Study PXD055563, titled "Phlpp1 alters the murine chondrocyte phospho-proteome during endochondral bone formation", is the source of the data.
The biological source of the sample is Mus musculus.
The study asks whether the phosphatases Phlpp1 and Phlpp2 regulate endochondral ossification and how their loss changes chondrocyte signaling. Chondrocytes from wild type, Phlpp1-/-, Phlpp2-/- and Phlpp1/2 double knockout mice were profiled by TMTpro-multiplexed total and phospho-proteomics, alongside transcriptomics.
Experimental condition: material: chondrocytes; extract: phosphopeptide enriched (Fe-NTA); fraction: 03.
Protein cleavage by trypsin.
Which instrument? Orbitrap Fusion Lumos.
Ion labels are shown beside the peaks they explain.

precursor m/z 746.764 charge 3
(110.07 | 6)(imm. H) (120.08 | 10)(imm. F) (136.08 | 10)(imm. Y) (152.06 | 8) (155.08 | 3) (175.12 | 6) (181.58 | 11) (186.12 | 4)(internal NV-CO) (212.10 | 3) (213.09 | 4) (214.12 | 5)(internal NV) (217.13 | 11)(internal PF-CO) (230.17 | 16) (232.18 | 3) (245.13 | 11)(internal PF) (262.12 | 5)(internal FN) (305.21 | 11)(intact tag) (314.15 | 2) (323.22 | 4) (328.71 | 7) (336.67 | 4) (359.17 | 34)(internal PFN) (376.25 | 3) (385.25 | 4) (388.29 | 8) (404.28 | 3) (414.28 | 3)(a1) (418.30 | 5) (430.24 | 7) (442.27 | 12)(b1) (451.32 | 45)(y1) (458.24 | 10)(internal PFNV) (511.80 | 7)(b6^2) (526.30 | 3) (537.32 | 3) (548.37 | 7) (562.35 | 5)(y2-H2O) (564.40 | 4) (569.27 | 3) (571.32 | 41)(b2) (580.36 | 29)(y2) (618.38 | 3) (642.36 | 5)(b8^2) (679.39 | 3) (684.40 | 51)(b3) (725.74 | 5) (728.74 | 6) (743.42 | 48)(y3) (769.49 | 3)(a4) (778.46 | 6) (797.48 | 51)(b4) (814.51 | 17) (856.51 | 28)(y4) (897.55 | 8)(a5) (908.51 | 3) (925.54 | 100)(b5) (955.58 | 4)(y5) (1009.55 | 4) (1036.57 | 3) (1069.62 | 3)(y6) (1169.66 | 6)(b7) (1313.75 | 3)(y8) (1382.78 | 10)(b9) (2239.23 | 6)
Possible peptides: {"(tmtpro)-HELLQPFNVLYEK(tmtpro)": "confident"}
Chemical formula: C93[13C]14H166N20[15N]4O27 | Monoisotopic mass: 2237.2705 Da | Backbone bonds with an ion: 12 of 12 | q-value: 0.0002 | Protein's organism: Mus musculus | Order taken from the database: none